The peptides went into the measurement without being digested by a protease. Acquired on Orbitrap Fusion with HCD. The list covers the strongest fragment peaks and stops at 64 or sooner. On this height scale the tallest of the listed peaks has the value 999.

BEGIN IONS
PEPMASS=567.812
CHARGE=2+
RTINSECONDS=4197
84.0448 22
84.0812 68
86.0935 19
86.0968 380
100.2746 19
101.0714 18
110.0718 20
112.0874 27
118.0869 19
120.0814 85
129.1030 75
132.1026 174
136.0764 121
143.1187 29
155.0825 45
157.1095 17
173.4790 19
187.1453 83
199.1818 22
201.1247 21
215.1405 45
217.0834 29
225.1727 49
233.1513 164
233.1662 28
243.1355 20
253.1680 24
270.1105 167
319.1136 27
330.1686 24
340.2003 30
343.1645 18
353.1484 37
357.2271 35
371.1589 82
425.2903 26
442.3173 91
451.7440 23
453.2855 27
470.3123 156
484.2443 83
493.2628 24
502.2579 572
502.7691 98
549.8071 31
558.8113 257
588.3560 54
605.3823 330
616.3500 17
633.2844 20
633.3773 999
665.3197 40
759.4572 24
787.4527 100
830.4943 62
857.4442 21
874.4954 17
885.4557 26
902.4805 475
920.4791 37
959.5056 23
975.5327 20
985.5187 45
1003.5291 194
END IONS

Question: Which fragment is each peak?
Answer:
| m/z | ion |
|---|---|
| 86.0968 | imm(L/I) |
| 112.0874 | imm(R-NH3) |
| 132.1026 | y1 |
| 136.0764 | imm(Y) |
| 155.0825 | int PG |
| 201.1247 | int LS |
| 215.1405 | y2-H2O |
| 217.0834 | int DT |
| 233.1513 | y2 |
| 253.1680 | b2-NH3 |
| 270.1105 | int PGD |
| 330.1686 | y3-H2O |
| 340.2003 | b3-NH3 |
| 357.2271 | b3 |
| 371.1589 | int PGDT |
| 442.3173 | a4 |
| 451.7440 | b8²⁺ |
| 453.2855 | b4-NH3 |
| 470.3123 | b4 |
| 484.2443 | y5-H2O |
| 493.2628 | b9-H2O²⁺ |
| 502.2579 | y5 |
| 558.8113 | p-H2O²⁺ |
| 605.3823 | a5 |
| 616.3500 | b5-NH3 |
| 633.3773 | b5 |
| 665.3197 | y6 |
| 759.4572 | a7 |
| 787.4527 | b7 |
| 885.4557 | b8-NH3 |
| 902.4805 | b8 |
| 975.5327 | a9 |
| 985.5187 | b9-H2O |
| 1003.5291 | b9 |

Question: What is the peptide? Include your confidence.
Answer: RLSLYPGDTI (prob. 99%)

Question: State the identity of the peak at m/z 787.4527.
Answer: The signal at m/z 787.4527 is annotated b7: the first 7 residues (RLSLYPG), charge 1+.

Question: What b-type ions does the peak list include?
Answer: b3, b4, b5, b7, b8 and b9.